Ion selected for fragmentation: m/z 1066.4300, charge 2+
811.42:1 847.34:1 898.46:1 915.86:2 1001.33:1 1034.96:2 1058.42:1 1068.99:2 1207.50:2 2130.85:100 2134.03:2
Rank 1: GIMTEDDYPYTAHDDTC[Carbamidomethyl]K
Match confidence: 0.60
Also possible: something else 0.40
Peak annotations:
811.42 1 unassigned
847.34 1 unassigned
898.46 1 unassigned
915.86 2 y(15) 2+
1001.33 1 unassigned
1034.96 2 unassigned
1058.42 1 unassigned
1068.99 2 unassigned
1207.50 2 y(10)
2130.85 100 unassigned
2134.03 2 unassigned

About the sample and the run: Protein digestion was performed with trypsin. Instrument of acquisition: timsTOF Pro.